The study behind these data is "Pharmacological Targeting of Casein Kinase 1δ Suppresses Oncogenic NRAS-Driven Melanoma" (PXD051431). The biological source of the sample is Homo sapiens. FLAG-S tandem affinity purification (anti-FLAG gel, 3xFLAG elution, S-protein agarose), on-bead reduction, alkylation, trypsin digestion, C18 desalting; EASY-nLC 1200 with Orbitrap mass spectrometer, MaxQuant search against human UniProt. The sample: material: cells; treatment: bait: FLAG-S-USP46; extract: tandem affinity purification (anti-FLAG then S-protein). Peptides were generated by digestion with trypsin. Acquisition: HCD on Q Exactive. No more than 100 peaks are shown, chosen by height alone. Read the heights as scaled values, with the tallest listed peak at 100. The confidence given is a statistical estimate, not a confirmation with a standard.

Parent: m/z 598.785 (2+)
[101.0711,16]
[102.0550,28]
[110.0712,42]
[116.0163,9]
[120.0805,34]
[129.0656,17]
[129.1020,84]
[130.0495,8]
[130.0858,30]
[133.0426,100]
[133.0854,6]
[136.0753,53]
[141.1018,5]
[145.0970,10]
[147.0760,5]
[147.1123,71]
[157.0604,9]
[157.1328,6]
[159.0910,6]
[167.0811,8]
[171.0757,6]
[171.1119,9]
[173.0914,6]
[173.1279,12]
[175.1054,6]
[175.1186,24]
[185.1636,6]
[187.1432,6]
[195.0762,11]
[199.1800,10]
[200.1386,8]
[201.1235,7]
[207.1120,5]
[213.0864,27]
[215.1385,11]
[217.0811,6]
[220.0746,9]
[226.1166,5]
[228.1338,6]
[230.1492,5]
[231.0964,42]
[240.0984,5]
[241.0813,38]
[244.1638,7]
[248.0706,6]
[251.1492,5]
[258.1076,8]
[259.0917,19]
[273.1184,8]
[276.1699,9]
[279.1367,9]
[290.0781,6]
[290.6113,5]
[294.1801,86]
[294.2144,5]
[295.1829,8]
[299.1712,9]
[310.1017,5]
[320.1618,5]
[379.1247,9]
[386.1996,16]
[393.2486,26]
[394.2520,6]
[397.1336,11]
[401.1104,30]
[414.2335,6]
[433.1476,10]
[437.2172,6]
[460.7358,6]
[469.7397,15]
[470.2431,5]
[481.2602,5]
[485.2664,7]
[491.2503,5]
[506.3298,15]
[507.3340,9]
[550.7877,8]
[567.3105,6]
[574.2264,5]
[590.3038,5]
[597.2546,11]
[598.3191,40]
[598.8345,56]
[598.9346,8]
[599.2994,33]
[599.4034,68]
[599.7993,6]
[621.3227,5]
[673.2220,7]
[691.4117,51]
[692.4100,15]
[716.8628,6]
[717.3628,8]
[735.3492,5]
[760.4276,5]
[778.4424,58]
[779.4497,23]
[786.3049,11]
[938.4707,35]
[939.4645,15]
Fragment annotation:
147.1123 → y1 +K
294.1801 → y2 +F
393.2486 → y3 +V
506.3298 → y4 +L
691.4117 → y6 +GQ
778.4424 → y7 +S
938.4707 → y8 +C[Carbamidomethyl]
469.7397 → y8++
259.0917 → b2 +EE
129.1020 → y1-H2O
130.0858 → y1-NH3
276.1699 → y2-H2O
760.4276 → y7-H2O
460.7358 → y8-H2O++
241.0813 → b2-H2O
401.1104 → b3-H2O
673.2220 → b6-H2O
786.3049 → b7-H2O
102.0550 → a1
231.0964 → a2
220.0746 → internal C[Carbamidomethyl]S-CO
248.0706 → internal C[Carbamidomethyl]S
273.1184 → internal SGQ
290.0781 → internal EC[Carbamidomethyl]
299.1712 → internal GQL
386.1996 → internal SGQL
433.1476 → internal C[Carbamidomethyl]SGQ
101.0711 → imm(Q)
120.0805 → imm(F)
133.0426 → imm(C(cam))
295.1829 → y2 iso1
394.2520 → y3 iso1
470.2431 → y8++ iso1
507.3340 → y4 iso1
692.4100 → y6 iso1
779.4497 → y7 iso1
Sequence: EEC[Carbamidomethyl]SGQLVFK (99%)
Mods: carbamidomethylation on C3
Chemical formula: C51H81N13O18S
Theoretical neutral mass: 1195.5543 Da
Intensity explained: 56%
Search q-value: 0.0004
Organism: Homo sapiens
Observed mass: 1195.555 Da
Specificity: one end was not made by the enzyme